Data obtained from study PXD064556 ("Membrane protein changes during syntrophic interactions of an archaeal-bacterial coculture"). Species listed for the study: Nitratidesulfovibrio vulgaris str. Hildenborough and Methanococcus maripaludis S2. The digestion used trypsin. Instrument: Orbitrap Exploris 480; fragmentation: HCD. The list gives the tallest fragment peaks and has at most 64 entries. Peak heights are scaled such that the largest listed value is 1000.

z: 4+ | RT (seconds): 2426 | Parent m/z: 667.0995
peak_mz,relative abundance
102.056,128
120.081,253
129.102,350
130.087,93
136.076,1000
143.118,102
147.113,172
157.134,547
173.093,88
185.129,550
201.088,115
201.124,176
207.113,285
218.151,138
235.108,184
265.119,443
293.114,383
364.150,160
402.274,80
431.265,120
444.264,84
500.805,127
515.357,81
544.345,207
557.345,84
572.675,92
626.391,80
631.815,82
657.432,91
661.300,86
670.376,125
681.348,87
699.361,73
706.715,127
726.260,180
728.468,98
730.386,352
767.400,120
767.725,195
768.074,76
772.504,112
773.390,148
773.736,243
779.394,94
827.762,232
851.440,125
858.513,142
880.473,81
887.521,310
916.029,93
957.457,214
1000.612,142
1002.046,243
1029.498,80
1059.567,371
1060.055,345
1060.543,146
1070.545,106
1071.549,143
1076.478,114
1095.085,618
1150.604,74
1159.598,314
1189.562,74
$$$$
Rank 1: IAYEADGDDGRLFEILDEKLAIAK
Chance of being right: 99%
Formula: C119H189N29O40
Theoretical neutral mass: 2664.3647 Da
Precursor mass error: +1.6 ppm
Order taken from the database: G7-D8, G10-E14, E18-K19, A21-I22
What each peak is: {"immonium E": 102.056, "immonium F": 120.081, "y1-H2O+": 129.102, "y1-NH3+": 130.087, "immonium Y": 136.076, "y1+": 147.113, "a2+": 157.134, "int. EA-CO": 173.093, "b2+": 185.129, "int. EA": 201.088, "y2-NH3+": 201.124, "int. AY-CO": 207.113, "y2+": 218.151, "int. AY": 235.108, "int. YE-CO": 265.119, "int. YE": 293.114, "int. AYE": 364.150, "y4+": 402.274, "y8++": 444.264, "y9++": 500.805, "y5+": 515.357, "y10++": 557.345, "y15+++": 572.675, "y19+++": 706.715, "y20+++": 730.386, "y7+": 772.504, "y21+++": 773.390, "y22+++": 827.762, "y23+++": 851.440, "y15++": 858.513, "y8+": 887.521, "y16++": 916.029, "y9+": 1000.612, "y18++": 1002.046, "y19++": 1059.567, "y20++": 1095.085, "y21-H2O++": 1150.604, "y21++": 1159.598}
Further peaks fit a co-eluting peptide: KALEEVNGDLAEAILKLGN (3+, m/z 666.37): y4+ 431.265, y5+ 544.345, y6+ 657.432, b6+ 670.376, y7+ 728.468